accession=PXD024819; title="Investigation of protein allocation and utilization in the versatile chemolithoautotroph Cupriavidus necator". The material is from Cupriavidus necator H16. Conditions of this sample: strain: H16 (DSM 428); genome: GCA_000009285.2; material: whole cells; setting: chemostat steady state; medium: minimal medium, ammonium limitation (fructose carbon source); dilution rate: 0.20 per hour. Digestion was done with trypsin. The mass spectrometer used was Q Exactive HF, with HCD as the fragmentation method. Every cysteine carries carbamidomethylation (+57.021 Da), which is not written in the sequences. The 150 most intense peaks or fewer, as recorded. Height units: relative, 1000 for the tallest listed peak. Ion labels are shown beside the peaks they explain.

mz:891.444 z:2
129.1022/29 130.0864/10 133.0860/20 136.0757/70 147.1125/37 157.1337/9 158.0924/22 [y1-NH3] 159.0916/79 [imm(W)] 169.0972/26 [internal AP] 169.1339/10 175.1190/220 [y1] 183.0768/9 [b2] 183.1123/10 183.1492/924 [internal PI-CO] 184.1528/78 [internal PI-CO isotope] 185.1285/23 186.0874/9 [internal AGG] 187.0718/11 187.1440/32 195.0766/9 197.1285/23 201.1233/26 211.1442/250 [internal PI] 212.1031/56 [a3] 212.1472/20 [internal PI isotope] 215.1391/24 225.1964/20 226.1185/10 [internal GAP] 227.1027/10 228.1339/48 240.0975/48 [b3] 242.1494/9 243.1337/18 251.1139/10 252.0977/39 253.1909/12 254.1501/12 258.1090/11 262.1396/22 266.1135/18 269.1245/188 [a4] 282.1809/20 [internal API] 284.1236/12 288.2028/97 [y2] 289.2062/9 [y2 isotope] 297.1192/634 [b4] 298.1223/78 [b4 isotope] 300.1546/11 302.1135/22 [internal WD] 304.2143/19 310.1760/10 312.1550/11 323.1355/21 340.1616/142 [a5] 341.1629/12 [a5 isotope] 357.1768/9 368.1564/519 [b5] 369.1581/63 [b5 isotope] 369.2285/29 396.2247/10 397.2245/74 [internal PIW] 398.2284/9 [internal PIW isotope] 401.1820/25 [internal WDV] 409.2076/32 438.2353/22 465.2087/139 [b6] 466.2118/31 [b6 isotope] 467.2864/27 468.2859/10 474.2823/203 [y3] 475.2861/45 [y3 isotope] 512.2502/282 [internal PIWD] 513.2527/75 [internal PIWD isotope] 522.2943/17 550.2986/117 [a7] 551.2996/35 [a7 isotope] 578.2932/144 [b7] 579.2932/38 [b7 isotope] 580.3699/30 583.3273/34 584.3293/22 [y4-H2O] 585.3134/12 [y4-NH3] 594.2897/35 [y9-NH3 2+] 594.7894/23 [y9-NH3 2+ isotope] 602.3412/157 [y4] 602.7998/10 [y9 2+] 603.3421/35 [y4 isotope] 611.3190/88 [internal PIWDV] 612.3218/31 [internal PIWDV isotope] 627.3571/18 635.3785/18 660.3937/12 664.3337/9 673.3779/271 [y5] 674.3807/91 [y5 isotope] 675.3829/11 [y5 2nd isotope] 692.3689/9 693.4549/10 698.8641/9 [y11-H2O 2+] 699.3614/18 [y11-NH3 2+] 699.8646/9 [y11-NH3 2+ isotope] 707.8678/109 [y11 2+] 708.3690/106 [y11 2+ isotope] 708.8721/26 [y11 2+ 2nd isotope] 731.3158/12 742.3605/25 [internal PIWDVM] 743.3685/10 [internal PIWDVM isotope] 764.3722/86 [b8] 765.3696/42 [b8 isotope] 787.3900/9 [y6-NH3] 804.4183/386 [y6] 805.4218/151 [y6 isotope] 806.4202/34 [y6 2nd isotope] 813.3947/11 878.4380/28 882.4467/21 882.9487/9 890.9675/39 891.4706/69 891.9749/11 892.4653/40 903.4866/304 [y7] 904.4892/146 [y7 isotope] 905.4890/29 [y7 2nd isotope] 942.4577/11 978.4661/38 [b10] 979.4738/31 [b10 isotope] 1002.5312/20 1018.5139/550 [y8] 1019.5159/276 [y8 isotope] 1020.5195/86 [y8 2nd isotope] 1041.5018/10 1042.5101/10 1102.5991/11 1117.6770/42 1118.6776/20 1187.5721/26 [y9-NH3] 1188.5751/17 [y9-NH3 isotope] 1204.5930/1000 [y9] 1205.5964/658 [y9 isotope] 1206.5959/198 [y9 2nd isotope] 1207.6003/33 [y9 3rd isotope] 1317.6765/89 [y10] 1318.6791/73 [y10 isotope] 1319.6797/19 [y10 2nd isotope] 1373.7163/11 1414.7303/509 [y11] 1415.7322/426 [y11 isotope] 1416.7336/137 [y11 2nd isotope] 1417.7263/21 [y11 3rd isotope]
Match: [Gln->pyro-Glu]-QAGGAPIWDVMAQWLR
Match probability: 99%
Theoretical neutral mass: 1780.8719 Da | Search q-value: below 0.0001 | From protein: 5'-Nucleotidase/2',3'-cyclic phosphodiesterase or related esterase (soxB, Q0K5V0) | Protein positions: 532-547